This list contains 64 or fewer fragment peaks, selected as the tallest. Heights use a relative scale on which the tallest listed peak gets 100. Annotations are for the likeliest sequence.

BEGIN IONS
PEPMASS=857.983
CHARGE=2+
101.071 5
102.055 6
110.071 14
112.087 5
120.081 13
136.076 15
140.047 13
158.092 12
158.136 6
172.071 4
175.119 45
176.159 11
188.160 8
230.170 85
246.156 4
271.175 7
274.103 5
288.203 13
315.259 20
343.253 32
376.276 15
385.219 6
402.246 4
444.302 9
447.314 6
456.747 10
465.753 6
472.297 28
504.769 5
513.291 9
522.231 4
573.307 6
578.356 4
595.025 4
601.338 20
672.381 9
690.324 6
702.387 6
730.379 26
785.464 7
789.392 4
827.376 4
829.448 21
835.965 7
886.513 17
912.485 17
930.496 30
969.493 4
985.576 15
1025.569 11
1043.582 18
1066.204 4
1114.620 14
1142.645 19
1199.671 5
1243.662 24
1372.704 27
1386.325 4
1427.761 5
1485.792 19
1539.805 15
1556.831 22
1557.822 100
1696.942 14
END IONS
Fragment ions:
230.170	intact tag
175.119	y1
343.253	b1
930.496	b6
472.297	b2
1372.704	y12
730.379	b4
1243.662	y11
829.448	b5
315.259	a1
601.338	b3
1142.645	b8
1043.582	b7
886.513	y8
912.485	b6-H2O
985.576	y9
1114.620	y10
288.203	y2
158.092	y1-NH3
1025.569	b7-H2O
444.302	a2
672.381	y6
271.175	y2-NH3
785.464	y7
702.387	a4
102.055	imm(E)
573.307	y5
385.219	y3-NH3
1427.761	b11
1199.671	b9
112.087	imm(R-NH3)
172.071	internal GN
402.246	y3
Proposed peptide: (tmt)-LEEEVTLVGNNLR 0.99
Chemical formula: C71[13C]4H128N19[15N]O25
Calculated monoisotopic mass: 1713.9464 Da
From protein: Tropomyosin (NEMVEDRAFT_v1g237239, Q6S5G5)
Position in protein: 151-163
Neutral mass: 1713.951 Da
Cleavage: one end was not made by the enzyme
Order taken from the database: none

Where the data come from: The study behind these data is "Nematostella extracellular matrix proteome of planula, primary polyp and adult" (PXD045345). Source organism: Nematostella vectensis. Sample details: material: decellularized mesoglea (extracellular matrix). The enzyme used for digestion was trypsin. Data acquired on Q Exactive.